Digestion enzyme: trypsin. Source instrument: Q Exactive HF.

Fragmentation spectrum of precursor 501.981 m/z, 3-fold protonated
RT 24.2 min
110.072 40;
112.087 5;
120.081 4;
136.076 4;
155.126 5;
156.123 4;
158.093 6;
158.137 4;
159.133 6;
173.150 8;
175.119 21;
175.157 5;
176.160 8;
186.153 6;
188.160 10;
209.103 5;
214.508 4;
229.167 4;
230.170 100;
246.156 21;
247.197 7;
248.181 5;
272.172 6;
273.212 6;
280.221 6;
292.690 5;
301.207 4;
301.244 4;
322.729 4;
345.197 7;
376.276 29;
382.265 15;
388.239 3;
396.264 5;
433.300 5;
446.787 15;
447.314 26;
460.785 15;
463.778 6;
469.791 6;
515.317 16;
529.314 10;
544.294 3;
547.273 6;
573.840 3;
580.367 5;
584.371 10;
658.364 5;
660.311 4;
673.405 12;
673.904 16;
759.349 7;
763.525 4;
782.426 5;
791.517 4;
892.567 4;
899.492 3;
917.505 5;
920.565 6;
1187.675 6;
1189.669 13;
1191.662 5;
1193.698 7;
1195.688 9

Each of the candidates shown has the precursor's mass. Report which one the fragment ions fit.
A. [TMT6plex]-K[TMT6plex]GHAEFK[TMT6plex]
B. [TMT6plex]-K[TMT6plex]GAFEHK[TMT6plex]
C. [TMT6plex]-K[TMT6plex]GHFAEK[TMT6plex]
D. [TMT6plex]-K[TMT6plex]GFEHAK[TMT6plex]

It is D, [TMT6plex]-K[TMT6plex]GFEHAK[TMT6plex]. Matches (b and y ions) = 3 for A, 3 for B, 3 for C and 11 for D.

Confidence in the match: 99%
Matched peaks:
110.072	immonium H
120.081	immonium F
230.170	intact tag
292.690	y3^2
322.729	b2^2
376.276	y1
396.264	b3^2
447.314	y2
460.785	b4^2
529.314	b5^2
584.371	y3
763.525	a3
791.517	b3
892.567	a4
899.492	y6-H2O
917.505	y6
920.565	b4